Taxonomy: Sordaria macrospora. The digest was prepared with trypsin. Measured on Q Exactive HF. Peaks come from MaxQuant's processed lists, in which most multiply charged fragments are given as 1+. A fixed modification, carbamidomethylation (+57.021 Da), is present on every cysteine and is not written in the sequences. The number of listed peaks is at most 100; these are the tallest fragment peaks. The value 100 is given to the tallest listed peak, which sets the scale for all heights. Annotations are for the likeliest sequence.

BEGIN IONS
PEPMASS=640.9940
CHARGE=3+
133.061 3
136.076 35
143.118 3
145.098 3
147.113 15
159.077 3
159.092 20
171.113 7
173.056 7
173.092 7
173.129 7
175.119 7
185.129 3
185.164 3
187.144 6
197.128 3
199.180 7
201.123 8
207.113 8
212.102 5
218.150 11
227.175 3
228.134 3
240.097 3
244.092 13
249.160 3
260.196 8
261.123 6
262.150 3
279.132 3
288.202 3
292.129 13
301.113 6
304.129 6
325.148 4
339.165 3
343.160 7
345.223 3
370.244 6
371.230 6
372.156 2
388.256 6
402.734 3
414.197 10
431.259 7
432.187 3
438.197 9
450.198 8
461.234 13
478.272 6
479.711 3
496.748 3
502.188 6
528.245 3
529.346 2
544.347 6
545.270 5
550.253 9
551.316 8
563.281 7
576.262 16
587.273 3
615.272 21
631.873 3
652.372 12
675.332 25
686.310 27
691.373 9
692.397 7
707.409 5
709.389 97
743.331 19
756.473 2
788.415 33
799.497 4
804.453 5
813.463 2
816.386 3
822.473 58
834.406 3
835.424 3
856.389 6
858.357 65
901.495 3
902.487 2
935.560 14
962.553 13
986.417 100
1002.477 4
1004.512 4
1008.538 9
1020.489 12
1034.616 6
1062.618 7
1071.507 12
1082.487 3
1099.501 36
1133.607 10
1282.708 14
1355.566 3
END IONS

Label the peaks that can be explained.
147.113 -> y1, 260.196 -> y2, 388.256 -> y3, 551.316 -> y4, 652.372 -> y5, 709.389 -> y6, 822.473 -> y7, 935.560 -> y8, 502.188 -> b4, 615.272 -> b5, 686.310 -> b6, 743.331 -> b7, 858.357 -> b8, 986.417 -> b9, 1099.501 -> b10, 550.253 -> b10(2+), 370.244 -> y3-H2O, 371.230 -> y3-NH3, 691.373 -> y6-H2O, 804.453 -> y7-H2O, 402.734 -> y7-H2O(2+), 1082.487 -> b10-NH3, 1071.507 -> a10, 143.118 -> internal LG-CO, 159.077 -> internal GT, 171.113 -> internal LG, 173.056 -> internal GD, 185.129 -> internal IA, 199.180 -> internal LL-CO, 227.175 -> internal LL, 244.092 -> internal DQ, 292.129 -> internal YQ, 301.113 -> internal GDQ, 414.197 -> internal GDQL, 450.198 -> internal GTYQ, 136.076 -> imm Y

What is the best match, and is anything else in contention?
DDRDIAGDQLLGTYQIK (confident, 99%)

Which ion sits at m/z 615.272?
m/z 615.272 = b5; the first 5 residues (DDRDI), charge 1+.

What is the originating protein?
Tricalbin (SMACR_02980, A0A8S8ZX74), residues 646 to 662.

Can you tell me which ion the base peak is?
The annotation at m/z 986.417 is b9, which stands for the first 9 residues (DDRDIAGDQ), charge 1+.